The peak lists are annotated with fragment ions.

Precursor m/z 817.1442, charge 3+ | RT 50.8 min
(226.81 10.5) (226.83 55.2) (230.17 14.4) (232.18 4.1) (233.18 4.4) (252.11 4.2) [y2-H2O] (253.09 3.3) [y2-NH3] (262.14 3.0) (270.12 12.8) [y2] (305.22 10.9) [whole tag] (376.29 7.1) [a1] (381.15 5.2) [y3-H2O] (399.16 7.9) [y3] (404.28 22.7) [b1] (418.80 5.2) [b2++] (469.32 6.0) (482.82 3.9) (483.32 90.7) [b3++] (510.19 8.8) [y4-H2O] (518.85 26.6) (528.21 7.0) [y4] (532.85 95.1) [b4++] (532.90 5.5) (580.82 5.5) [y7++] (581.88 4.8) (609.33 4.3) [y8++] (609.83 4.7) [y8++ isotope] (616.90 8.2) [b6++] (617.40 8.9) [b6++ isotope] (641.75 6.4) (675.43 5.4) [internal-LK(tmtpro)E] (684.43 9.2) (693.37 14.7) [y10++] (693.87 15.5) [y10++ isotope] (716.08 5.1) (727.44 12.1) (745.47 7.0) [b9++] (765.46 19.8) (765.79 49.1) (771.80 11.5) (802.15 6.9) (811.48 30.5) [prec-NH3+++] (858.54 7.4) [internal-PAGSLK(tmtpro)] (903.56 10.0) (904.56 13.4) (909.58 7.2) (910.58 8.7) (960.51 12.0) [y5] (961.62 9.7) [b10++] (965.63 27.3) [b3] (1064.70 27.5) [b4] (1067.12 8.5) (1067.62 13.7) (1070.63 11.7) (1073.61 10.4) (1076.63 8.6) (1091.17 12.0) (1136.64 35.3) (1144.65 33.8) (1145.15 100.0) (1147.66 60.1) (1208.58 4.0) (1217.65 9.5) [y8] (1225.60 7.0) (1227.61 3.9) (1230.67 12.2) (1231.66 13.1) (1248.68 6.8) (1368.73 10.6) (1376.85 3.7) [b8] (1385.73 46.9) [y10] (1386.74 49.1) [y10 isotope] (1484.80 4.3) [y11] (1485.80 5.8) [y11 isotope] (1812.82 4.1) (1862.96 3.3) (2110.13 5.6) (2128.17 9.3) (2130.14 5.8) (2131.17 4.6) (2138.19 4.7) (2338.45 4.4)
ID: (tmtpro)-VK(tmtpro)EVPAGSLK(tmtpro)EENH
Probability correct: 99%
Next best: none close
Matched intensity: 46%
Bond coverage: 11 of 13
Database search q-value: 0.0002
Protein: Trigger factor (tig, Q6MH01)
Measured neutral mass: 2448.411 Da
Residues whose order the peaks leave open: P5-A6, N13-H14

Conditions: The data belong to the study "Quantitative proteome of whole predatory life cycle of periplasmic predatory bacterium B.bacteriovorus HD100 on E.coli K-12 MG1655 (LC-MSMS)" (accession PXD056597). The sample comes from Bdellovibrio bacteriovorus HD100. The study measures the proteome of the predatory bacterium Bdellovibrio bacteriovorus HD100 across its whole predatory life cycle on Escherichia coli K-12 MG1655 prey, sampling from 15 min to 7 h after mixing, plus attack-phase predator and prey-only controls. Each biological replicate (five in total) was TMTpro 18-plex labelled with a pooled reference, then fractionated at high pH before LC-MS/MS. Sample details: strain: HD100 and K-12 MG1655; material: cell pellet; genotype: wild type; medium: Ca/HEPES buffer. Protease for the digest: trypsin. Run on Orbitrap Fusion Lumos.